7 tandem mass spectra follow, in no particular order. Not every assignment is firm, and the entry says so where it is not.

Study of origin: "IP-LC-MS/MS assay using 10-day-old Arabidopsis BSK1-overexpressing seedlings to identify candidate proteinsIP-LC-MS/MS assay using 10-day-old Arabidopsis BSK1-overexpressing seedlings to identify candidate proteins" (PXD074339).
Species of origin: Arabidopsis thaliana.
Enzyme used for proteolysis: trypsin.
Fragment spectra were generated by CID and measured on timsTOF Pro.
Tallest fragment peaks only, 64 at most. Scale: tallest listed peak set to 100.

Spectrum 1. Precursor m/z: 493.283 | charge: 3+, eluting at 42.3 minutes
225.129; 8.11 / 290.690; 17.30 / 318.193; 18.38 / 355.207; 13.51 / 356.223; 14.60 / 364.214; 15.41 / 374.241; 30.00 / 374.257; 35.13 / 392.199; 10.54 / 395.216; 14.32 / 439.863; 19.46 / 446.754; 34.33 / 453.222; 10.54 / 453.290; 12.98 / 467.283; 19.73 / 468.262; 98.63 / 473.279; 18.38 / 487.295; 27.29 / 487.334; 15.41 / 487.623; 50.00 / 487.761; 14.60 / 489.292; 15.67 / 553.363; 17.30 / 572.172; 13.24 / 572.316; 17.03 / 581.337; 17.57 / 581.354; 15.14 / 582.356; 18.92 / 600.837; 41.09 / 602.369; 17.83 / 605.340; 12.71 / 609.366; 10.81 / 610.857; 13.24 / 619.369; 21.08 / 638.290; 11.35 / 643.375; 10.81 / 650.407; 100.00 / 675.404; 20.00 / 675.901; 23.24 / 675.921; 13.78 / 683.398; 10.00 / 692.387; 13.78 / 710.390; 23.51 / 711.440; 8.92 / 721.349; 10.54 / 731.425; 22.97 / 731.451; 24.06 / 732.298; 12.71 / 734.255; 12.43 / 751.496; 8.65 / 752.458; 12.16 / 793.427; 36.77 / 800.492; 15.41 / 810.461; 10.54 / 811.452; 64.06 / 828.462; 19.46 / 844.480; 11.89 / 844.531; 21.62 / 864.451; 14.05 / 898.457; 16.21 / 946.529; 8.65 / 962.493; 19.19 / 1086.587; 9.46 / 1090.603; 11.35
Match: QLSRLETYLGGIK
Probability: 50%
Other contenders: none found
Neutral mass: 1476.827 Da
Assignments:
b6-H2O++: 355.207
b6++: 364.214
y4+: 374.241
b4-NH3+: 468.262
b10-H2O++: 572.316
b5-NH3+: 581.337
y12++: 675.404
y12++ iso1: 675.901
b6-NH3+: 710.390
b7-H2O+: 810.461
b7+: 828.462
b9-H2O+: 1086.587

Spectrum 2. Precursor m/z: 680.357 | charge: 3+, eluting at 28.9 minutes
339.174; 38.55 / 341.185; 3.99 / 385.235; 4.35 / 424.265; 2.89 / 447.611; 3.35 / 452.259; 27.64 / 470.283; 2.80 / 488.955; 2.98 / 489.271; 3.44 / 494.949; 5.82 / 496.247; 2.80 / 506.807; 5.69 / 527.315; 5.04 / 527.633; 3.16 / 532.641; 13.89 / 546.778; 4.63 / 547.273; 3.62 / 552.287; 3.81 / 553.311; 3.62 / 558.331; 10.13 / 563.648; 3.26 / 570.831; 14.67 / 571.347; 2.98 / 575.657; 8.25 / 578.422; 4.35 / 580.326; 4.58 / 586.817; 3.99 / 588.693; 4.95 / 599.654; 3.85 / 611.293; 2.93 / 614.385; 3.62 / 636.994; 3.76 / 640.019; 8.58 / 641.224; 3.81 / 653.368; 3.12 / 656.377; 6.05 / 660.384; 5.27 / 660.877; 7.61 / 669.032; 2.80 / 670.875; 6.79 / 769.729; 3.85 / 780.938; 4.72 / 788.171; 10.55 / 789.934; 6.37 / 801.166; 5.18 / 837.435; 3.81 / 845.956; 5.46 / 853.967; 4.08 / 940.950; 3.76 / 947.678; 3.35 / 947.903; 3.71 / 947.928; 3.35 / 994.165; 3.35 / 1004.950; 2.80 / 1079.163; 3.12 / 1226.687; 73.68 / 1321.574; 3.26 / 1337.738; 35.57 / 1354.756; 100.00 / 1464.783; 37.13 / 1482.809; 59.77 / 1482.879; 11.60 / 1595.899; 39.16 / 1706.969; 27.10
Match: unknown
Neutral mass: 2038.049 Da

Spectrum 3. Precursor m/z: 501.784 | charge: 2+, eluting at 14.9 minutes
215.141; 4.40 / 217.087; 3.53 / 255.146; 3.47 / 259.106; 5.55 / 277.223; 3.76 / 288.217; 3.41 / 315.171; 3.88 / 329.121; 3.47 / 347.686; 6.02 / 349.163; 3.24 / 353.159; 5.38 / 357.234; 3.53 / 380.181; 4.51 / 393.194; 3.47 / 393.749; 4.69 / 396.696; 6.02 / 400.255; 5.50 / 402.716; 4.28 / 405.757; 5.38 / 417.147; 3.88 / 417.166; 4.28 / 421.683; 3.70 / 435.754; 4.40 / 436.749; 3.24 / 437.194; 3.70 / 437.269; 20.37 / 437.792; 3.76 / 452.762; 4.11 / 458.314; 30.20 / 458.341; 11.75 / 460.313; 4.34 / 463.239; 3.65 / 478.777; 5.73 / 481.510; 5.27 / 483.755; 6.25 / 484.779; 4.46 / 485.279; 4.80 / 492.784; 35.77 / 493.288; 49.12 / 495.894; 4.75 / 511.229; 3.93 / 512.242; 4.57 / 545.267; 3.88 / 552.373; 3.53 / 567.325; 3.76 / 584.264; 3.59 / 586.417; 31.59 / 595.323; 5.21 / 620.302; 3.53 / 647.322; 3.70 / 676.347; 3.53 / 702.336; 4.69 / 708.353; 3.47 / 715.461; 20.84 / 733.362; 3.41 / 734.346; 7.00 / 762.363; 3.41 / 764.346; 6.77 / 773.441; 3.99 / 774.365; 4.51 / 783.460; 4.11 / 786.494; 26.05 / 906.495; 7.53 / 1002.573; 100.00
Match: ESAEKGLLR
Probability: 65%
Other contenders: none found
Neutral mass: 1001.553 Da
Assignments:
b2+: 217.087
internal EKG: 315.171
y7++: 393.749
b4+: 417.166
y8++: 437.269
y4+: 458.314
prec-H2O++: 492.784
b5+: 545.267
y5+: 586.417
y6+: 715.461
y7+: 786.494
prec+: 1002.573

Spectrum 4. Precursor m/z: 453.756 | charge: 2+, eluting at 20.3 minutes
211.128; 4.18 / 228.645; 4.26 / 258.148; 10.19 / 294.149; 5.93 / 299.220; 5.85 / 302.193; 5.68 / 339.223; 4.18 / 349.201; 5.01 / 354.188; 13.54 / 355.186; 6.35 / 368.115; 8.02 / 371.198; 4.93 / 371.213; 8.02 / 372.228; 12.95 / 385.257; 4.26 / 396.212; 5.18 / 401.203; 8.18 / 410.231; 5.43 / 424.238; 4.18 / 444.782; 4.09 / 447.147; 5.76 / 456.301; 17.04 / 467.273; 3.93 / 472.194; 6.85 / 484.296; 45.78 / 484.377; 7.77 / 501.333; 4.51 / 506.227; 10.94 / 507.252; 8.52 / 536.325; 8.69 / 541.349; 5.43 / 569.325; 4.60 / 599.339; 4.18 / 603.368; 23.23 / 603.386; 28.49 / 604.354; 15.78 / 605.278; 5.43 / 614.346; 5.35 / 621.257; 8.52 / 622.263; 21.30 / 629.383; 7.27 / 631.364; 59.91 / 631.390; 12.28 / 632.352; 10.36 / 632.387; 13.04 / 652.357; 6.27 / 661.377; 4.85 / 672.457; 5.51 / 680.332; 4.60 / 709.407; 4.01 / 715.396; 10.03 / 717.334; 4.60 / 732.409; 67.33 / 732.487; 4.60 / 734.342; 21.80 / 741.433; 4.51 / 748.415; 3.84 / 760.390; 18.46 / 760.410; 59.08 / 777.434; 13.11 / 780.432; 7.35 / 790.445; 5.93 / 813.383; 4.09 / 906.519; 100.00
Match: unassigned
Neutral mass: 905.497 Da

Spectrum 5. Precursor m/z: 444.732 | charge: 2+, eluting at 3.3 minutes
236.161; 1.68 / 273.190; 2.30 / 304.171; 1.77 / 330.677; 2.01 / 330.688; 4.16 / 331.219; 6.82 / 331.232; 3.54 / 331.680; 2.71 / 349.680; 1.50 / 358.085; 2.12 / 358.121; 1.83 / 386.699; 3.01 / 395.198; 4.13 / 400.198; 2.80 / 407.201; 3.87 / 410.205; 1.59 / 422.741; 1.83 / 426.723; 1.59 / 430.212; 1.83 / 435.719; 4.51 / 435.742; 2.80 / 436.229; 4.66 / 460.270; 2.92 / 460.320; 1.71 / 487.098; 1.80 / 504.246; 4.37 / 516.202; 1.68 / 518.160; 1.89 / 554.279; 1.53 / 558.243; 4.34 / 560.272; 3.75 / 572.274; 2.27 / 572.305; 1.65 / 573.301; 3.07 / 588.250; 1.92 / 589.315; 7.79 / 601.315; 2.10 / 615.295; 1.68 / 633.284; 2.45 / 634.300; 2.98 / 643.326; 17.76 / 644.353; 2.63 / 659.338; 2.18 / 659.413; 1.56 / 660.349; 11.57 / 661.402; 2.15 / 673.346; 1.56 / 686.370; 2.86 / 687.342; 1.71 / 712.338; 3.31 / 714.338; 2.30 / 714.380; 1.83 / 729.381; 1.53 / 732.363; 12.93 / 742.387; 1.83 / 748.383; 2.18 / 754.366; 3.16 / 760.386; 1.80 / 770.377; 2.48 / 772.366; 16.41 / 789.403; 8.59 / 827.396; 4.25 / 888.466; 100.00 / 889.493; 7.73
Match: no confident match
Neutral mass: 887.449 Da

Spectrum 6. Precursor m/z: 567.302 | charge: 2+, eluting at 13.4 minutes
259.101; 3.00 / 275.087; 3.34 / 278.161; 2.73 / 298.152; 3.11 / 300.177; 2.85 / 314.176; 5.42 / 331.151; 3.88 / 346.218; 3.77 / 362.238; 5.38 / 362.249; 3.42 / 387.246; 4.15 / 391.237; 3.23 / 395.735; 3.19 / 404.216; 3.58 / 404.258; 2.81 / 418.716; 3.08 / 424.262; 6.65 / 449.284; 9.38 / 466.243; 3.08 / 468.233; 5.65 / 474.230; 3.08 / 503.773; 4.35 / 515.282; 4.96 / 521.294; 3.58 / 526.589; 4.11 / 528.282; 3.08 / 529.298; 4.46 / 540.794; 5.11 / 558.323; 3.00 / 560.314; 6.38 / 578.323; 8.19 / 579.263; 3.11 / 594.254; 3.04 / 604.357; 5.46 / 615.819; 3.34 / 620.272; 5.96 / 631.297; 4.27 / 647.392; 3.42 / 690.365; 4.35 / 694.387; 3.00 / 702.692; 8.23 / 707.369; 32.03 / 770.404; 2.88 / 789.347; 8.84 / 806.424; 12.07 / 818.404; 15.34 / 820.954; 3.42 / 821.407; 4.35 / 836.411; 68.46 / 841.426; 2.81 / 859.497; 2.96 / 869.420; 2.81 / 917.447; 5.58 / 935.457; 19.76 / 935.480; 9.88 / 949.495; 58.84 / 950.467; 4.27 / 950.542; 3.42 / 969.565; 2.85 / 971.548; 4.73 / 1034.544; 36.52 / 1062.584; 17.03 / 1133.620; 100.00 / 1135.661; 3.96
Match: ALLEEESSKK
Probability: 95%
Other contenders: none found
Monoisotopic mass: 1132.5976 Da; Neutral mass: 1132.589 Da; Order taken from the database: E6-S7, S8-K10
Assignments:
y3+: 362.249
y8-H2O++: 466.243
y5-H2O+: 560.314
y5+: 578.323
y6+: 707.369
y7-H2O+: 818.404
y7+: 836.411
y8+: 949.495
y9+: 1062.584
prec+: 1133.620

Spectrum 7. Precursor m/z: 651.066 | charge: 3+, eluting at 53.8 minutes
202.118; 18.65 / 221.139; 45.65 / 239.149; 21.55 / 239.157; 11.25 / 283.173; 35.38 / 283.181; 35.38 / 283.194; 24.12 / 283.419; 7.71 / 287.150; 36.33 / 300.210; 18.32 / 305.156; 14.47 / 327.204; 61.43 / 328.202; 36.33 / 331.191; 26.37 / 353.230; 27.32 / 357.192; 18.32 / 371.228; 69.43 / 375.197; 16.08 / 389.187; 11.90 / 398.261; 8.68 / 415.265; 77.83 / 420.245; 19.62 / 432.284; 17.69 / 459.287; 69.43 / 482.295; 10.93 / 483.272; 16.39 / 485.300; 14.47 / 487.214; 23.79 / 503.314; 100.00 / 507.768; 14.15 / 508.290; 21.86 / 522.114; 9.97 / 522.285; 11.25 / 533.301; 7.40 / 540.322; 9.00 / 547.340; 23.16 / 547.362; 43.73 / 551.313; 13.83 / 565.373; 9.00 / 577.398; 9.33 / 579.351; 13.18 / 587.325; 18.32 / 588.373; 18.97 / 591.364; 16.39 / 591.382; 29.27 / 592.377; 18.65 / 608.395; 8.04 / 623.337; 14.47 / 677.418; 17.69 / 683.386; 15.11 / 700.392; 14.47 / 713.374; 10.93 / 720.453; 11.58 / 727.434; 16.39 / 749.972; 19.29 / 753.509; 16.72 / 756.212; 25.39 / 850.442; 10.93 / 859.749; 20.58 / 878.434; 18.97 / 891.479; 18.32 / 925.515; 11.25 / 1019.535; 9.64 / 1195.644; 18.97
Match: unassigned
Neutral mass: 1950.176 Da